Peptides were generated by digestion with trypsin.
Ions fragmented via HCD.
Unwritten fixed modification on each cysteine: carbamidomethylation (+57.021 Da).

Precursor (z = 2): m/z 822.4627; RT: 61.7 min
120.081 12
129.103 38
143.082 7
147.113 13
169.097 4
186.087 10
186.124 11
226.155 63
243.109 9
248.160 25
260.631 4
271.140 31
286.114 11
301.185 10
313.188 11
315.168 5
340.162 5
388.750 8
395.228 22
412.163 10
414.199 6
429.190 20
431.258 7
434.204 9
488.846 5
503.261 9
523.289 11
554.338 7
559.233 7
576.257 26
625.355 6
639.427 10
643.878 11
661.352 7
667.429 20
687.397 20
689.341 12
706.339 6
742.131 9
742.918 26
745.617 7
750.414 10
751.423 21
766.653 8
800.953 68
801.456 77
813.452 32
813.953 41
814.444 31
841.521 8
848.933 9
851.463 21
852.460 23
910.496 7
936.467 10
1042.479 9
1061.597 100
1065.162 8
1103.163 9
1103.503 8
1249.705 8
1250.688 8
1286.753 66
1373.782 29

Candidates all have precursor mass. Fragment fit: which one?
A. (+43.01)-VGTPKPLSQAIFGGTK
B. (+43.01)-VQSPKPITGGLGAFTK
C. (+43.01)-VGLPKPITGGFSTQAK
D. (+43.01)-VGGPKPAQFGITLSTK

(+43.01)-VQSPKPITGGLGAFTK, candidate B. b and y ions with a match: 4 for A, 16 for B, 4 for C and 4 for D.

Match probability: 0.99
Assignments: y1 at 147.113, y2 at 248.160, y3 at 395.228, y5 at 523.289, y8 at 750.414, y9 at 851.463, y11 at 1061.597, y13 at 1286.753, y13++ at 643.878, y14 at 1373.782, y14++ at 687.397, y15++ at 751.423, b1 at 143.082, b2 at 271.140, b13 at 1249.705, b13++ at 625.355, y1-H2O at 129.103, y15-NH3++ at 742.918, b3-H2O at 340.162, p-H2O++ at 813.452, p-NH3++ at 813.953, int(PK) at 226.155, int(SPK) at 313.188, immonium F at 120.081